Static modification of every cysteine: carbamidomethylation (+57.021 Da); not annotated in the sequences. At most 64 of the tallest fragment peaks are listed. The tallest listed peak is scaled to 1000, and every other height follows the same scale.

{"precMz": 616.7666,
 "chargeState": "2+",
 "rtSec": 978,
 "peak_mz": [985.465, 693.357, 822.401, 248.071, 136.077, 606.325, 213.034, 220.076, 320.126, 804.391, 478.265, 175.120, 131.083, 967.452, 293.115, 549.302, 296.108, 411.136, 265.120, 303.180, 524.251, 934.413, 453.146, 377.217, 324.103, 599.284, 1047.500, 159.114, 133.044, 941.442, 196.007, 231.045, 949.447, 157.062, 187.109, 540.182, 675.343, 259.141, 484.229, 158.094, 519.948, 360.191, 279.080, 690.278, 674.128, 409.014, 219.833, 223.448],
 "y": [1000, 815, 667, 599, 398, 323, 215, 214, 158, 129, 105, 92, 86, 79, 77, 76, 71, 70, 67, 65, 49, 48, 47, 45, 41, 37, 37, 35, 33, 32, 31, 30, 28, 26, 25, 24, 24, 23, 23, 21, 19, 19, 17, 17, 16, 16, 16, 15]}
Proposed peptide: SCYESGATTTR
Chance of being right: 99%
Modified residues: only the fixed ones; Formula: C48H77N15O21S; Precursor mass error: +3.8 ppm; Share of listed intensity explained: 83%; Bonds covered: 8 of 10; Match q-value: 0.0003; Neutral mass: 1231.519 Da; Specificity: one end was not made by the enzyme; Order not shown by the fragments: S1-C2
Peaks accounted for: 133.044 imm. C(cam), 136.077 imm. Y, 158.094 y1-NH3+, 175.120 y1+, 220.076 a2+, 248.071 b2+, 259.141 y2-NH3+, 265.120 internal YE-CO, 293.115 internal YE, 296.108 internal CY-CO, 324.103 internal CY, 360.191 y3-NH3+, 377.217 y3+, 411.136 b3+, 453.146 internal CYE, 478.265 y4+, 484.229 y9-H2O++, 540.182 b4+, 549.302 y5+, 606.325 y6+, 675.343 y7-H2O+, 693.357 y7+, 804.391 y8-H2O+, 822.401 y8+, 967.452 y9-H2O+, 985.465 y9+

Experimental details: Enzyme: trypsin. Mass spectrometer: Orbitrap Exploris 480. Fragmentation method: HCD.